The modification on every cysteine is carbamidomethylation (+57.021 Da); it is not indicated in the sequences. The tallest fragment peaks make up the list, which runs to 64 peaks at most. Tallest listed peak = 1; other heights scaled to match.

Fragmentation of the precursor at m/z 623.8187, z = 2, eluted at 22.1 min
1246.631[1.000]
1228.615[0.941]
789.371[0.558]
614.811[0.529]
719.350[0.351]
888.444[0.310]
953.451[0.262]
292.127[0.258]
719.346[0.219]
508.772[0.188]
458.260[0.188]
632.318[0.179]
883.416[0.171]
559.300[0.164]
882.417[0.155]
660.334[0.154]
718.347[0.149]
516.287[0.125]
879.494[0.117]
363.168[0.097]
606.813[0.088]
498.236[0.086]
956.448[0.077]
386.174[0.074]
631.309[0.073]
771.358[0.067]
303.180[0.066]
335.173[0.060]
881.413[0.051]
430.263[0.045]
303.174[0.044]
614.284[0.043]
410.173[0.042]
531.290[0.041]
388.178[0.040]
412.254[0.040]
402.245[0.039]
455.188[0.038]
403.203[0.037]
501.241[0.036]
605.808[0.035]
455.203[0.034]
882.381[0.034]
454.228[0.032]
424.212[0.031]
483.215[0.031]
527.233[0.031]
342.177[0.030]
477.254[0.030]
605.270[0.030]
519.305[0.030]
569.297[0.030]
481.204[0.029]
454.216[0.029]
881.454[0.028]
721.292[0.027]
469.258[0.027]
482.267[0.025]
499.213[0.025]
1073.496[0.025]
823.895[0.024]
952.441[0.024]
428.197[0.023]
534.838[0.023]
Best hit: ETKVEEEVQR
Posterior probability: 0.99
Calculated monoisotopic mass: 1245.6201 Da | Precursor error: +2.2 ppm | Intensity explained: 42% | Bond coverage: 8 of 9 | Species: Caulobacter vibrioides | Measured neutral mass: 1245.623 Da
Fragment ions: 1246.63 (precursor), 789.37 (y6), 614.81 (precursor-H2O^2+), 888.44 (y7), 508.77 (y8^2+), 458.26 (b4), 559.30 (y9^2+), 660.33 (y5), 771.36 (y6-H2O), 303.18 (y2), 531.29 (y4), 402.25 (y3), 569.30 (b5-H2O)

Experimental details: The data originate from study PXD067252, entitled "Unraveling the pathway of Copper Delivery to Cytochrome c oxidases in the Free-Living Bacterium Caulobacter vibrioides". Origin (species): Caulobacter vibrioides NA1000. The sample: strain: NA1000; material: whole cells. The peptides result from digestion with trypsin. Mass spectrometer: timsTOF Pro.